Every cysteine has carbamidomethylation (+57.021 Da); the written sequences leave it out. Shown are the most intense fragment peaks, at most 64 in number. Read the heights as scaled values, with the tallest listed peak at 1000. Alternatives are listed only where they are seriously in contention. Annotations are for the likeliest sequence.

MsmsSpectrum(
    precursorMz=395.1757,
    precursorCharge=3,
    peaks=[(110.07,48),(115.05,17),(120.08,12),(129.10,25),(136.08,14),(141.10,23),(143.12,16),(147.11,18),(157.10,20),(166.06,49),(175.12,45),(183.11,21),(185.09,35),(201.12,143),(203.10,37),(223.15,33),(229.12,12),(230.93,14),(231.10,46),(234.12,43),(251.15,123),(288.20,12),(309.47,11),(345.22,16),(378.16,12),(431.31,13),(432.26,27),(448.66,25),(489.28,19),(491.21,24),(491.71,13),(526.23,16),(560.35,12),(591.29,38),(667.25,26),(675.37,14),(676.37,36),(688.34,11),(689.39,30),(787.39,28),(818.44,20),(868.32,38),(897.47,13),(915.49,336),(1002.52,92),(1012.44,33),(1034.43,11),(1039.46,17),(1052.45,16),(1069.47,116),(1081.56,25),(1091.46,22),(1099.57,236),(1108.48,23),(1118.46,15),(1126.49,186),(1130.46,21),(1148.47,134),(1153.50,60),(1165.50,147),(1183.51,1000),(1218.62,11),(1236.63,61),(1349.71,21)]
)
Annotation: no assignments
Likeliest peptide: no peptide assigned
Neutral mass: 1182.505 Da

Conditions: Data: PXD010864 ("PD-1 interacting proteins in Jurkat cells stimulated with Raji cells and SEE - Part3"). Source organism: Homo sapiens. Recorded for this sample: strain: Jurkat T cells with Raji B cells; material: cell lysate; extract: Strep-Tactin affinity purification of PD-1 complexes. Proteolytic enzyme: trypsin. Instrument for these spectra: Orbitrap Fusion Lumos. These are deconvoluted peaks, so an ion of higher charge, the precursor included, can appear at its 1+ m/z.